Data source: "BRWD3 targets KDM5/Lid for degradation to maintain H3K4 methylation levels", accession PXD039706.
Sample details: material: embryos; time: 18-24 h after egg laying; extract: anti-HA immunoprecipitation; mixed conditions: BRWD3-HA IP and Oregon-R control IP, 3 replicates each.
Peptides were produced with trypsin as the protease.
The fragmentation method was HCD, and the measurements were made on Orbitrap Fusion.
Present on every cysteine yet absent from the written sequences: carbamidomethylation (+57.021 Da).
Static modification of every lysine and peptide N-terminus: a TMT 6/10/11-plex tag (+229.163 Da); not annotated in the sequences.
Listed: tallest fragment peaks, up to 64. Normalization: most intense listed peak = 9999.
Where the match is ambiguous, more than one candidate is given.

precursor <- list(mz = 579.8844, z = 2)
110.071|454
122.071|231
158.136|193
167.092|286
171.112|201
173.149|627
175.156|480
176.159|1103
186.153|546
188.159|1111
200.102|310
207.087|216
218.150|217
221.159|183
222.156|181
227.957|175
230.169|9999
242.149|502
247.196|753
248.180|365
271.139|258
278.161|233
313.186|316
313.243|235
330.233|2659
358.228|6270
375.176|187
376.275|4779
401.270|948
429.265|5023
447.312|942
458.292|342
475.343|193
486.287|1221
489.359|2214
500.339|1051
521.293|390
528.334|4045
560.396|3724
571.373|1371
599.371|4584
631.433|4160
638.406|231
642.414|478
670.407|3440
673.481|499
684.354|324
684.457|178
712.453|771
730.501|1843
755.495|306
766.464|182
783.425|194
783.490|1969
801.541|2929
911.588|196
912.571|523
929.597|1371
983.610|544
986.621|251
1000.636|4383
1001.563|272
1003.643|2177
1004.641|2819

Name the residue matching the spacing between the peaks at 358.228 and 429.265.
Gap of 71.037 observed, consistent with residue mass 71.037 for alanine (A).

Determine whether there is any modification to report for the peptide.
No modification to report.

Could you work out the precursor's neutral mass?
Result 1157.754 Da; calc: (m/z − 1.00728) × 2.

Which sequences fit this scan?
#1 QAVAALK, 0.99

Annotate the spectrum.
ion	m/z
internal AV	171.112
whole tag	230.169
internal AVA	242.149
internal AVAA	313.186
a1	330.233
b1	358.228
y1	376.275
y6(2+)	401.270
b2	429.265
y2	489.359
a3	500.339
b3	528.334
y3	560.396
parent-17(2+)	571.373
b4	599.371
y4	631.433
a5	642.414
b5	670.407
y5	730.501
a6	755.495
b6-17	766.464
b6	783.490
y6	801.541

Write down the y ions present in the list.
y1, y2, y3, y4, y5 and y6.

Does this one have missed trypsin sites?
No missed cleavages.

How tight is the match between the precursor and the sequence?
The computed m/z is 579.8842; the error is therefore +0.4 ppm.

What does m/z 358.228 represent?
The peak at m/z 358.228 is b1: the first residue (Q), charge 1+.